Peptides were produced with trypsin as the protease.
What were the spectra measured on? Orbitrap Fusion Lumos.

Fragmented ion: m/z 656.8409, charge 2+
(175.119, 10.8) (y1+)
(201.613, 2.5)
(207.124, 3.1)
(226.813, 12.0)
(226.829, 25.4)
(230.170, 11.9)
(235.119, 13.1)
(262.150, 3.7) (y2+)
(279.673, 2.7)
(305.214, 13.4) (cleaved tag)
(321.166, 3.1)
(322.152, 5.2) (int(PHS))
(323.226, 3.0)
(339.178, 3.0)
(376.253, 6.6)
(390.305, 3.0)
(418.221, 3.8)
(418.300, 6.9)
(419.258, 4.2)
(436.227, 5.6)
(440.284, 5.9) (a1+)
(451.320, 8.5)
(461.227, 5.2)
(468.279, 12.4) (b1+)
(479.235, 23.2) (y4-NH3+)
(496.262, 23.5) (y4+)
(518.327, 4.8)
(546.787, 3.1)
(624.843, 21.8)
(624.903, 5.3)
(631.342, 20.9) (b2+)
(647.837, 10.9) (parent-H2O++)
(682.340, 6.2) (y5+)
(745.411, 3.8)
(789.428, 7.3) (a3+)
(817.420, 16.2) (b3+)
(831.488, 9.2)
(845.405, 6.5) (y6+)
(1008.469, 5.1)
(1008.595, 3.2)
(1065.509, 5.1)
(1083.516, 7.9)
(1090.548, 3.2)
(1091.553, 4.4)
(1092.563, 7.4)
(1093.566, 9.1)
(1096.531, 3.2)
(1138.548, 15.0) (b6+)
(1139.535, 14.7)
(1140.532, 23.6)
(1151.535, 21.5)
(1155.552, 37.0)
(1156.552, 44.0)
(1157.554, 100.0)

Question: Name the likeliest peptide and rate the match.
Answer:
#1 [+304.2071]-YYWPHSR, probability 98%

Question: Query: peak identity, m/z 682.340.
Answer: Peak at m/z 682.340, assigned y5+: the last 5 residues (WPHSR), charge 1+.